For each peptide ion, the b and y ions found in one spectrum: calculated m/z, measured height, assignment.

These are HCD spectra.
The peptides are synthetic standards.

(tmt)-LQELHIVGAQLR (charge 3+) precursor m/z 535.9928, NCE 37
175.119 ... 15 [y1]
288.203 ... 2 [y2]
343.254 ... 9 [b1]
416.262 ... 2 [y3]
425.753 ... 76 [b5^2+]
447.269 ... 9 [y8^2+]
471.313 ... 16 [b2]
482.295 ... 10 [b6^2+]
487.299 ... 5 [y4]
503.811 ... 1 [y9^2+]
531.829 ... 3 [b7^2+]
544.320 ... 53 [y5]
560.340 ... 4 [b8^2+]
595.858 ... 2 [b9^2+]
600.355 ... 77 [b3]
643.389 ... 100 [y6]
713.440 ... 90 [b4]
756.473 ... 46 [y7]
850.498 ... 9 [b5]
893.532 ... 8 [y8]

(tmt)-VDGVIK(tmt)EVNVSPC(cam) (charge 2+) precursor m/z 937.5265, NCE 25
179.048 ... 1 [y1]
276.101 ... 19 [y2]
329.239 ... 3 [b1]
363.133 ... 8 [y3]
444.266 ... 13 [b2]
600.355 ... 5 [b4]
649.908 ... 7 [b8^2+]
706.929 ... 12 [b9^2+]
713.440 ... 2 [b5]
756.464 ... 52 [b10^2+]
799.980 ... 100 [b11^2+]
848.506 ... 5 [b12^2+]
1161.614 ... 3 [y8]
1199.740 ... 2 [b7]
1274.698 ... 3 [y9]
1298.808 ... 2 [b8]
1412.851 ... 2 [b9]
1430.787 ... 9 [y11]
1511.920 ... 6 [b10]
1598.952 ... 7 [b11]

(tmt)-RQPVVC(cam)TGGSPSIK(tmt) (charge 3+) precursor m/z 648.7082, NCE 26
337.226 ... 50 [y4^2+]
355.729 ... 6 [b4^2+]
376.276 ... 17 [y1]
380.742 ... 6 [y5^2+]
405.263 ... 11 [b5^2+]
485.279 ... 17 [b6^2+]
489.360 ... 11 [y2]
535.803 ... 17 [b7^2+]
564.313 ... 17 [b8^2+]
576.392 ... 11 [y3]
592.824 ... 17 [b9^2+]
636.340 ... 100 [b10^2+]
673.445 ... 67 [y4]
728.382 ... 11 [b12^2+]
760.477 ... 6 [y5]
784.924 ... 11 [b13^2+]
817.498 ... 6 [y6]
874.520 ... 17 [y7]
975.567 ... 6 [y8]
1271.673 ... 11 [b10]

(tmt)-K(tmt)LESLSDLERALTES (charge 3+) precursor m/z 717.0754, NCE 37
106.050 ... 4 [y1]
235.092 ... 2 [y2]
294.218 ... 22 [b1^2+]
336.140 ... 4 [y3]
350.760 ... 16 [b2^2+]
415.281 ... 69 [b3^2+]
458.797 ... 44 [b4^2+]
515.339 ... 19 [b5^2+]
558.855 ... 15 [b6^2+]
587.428 ... 5 [b1]
616.369 ... 100 [b7^2+]
672.911 ... 28 [b8^2+]
676.362 ... 19 [y6]
737.432 ... 22 [b9^2+]
805.405 ... 7 [y7]
815.482 ... 4 [b10^2+]
829.555 ... 3 [b3]
851.001 ... 3 [b11^2+]
907.543 ... 4 [b12^2+]
916.587 ... 2 [b4]
918.489 ... 35 [y8]
958.067 ... 3 [b13^2+]
1033.516 ... 9 [y9]
1120.548 ... 17 [y10]
1231.730 ... 2 [b7]
1233.632 ... 6 [y11]
1320.664 ... 11 [y12]
1449.707 ... 4 [y13]
1562.791 ... 5 [y14]

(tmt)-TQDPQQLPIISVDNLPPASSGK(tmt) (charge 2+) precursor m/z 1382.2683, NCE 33
331.218 ... 4 [b1]
376.276 ... 5 [y1]
433.297 ... 6 [y2]
459.276 ... 5 [b2]
520.329 ... 8 [y3]
574.303 ... 84 [b3]
607.361 ... 12 [y4]
678.398 ... 4 [y5]
757.425 ... 3 [y13^2+]
775.451 ... 8 [y6]
799.415 ... 6 [b5]
872.504 ... 100 [y7]
927.473 ... 26 [b6]
985.588 ... 6 [y8]
1040.557 ... 39 [b7]
1099.631 ... 10 [y9]
1137.610 ... 3 [b8]
1214.658 ... 5 [y10]
1250.694 ... 5 [b9]
1313.726 ... 3 [y11]
1363.778 ... 5 [b10]
1400.758 ... 6 [y12]
1513.842 ... 1 [y13]
1664.906 ... 1 [b13]
1723.979 ... 4 [y15]
1892.033 ... 1 [b15]

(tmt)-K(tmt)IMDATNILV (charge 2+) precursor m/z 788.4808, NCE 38
231.170 ... 4 [y2]
344.254 ... 1 [y3]
509.312 ... 10 [b5^2+]
559.345 ... 3 [y5]
559.836 ... 27 [b6^2+]
587.428 ... 3 [b1]
616.857 ... 100 [b7^2+]
673.399 ... 17 [b8^2+]
700.512 ... 2 [b2]
729.941 ... 2 [b9^2+]
831.553 ... 1 [b3]
946.580 ... 6 [b4]
1017.617 ... 3 [b5]
1118.664 ... 2 [b6]
1232.707 ... 10 [b7]

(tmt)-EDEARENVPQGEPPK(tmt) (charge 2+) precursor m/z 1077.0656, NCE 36
359.213 ... 3 [b1]
376.276 ... 39 [y1]
473.328 ... 20 [y2]
474.240 ... 10 [b2]
537.257 ... 1 [b7^2+]
570.381 ... 100 [y3]
603.282 ... 5 [b3]
674.319 ... 2 [b4]
699.347 ... 2 [b10^2+]
727.857 ... 3 [b11^2+]
740.409 ... 1 [y11^2+]
756.445 ... 6 [y5]
775.928 ... 9 [y12^2+]
792.379 ... 10 [b12^2+]
830.421 ... 5 [b5]
840.449 ... 18 [y13^2+]
884.504 ... 1 [y6]
889.431 ... 2 [b14^2+]
897.963 ... 4 [y14^2+]
959.463 ... 5 [b6]
981.557 ... 24 [y7]
1073.506 ... 9 [b7]
1080.625 ... 2 [y8]
1172.574 ... 11 [b8]
1397.686 ... 3 [b10]
1454.707 ... 4 [b11]
1583.750 ... 25 [b12]
1679.891 ... 1 [y13]

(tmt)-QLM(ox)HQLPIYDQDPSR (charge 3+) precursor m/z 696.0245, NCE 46
175.119 ... 38 [y1]
262.151 ... 3 [y2]
358.229 ... 65 [b1]
359.204 ... 100 [y3]
378.207 ... 6 [b4^2+]
442.237 ... 5 [b5^2+]
471.313 ... 78 [b2]
474.231 ... 1 [y4]
602.289 ... 10 [y5]
618.348 ... 37 [b3]
717.316 ... 3 [y6]
755.407 ... 7 [b4]
880.380 ... 5 [y7]
993.464 ... 2 [y8]
1090.516 ... 6 [y9]